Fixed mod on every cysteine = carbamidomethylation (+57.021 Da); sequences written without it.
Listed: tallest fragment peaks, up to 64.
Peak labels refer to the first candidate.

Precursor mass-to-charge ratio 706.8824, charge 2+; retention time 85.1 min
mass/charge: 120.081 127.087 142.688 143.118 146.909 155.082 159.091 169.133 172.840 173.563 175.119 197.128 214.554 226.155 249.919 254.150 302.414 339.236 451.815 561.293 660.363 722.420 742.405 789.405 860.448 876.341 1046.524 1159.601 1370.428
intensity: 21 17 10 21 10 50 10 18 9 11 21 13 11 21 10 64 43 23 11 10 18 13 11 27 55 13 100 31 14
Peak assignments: a2+ = 127.087 | b2+ = 155.082 | Imm-W = 159.091 | internal PV-CO = 169.133 | y1+ = 175.119 | internal PV = 197.128 | a3+ = 226.155 | b3+ = 254.150 | y5+ = 561.293 | y6+ = 660.363 | y7+ = 789.405 | y8+ = 860.448 | y9+ = 1046.524 | y10+ = 1159.601
Sequences that fit: {"GPVIWAEVGDTIR": "high"}
Mods: none; Monoisotopic mass: 1411.7460 Da; Mass error: +3.0 ppm; Matched intensity: 67%; Bond coverage: 8 of 12; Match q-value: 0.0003; Termini: one end was not made by the enzyme; Residues whose order the peaks leave open: G1-P2, G9-I12

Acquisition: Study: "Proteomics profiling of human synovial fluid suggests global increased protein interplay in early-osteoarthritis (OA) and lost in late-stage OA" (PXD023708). Sample species: Homo sapiens. Proteins were subjected to digestion with trypsin. Peptides were fragmented with HCD and the spectra were recorded on Q Exactive HF-X.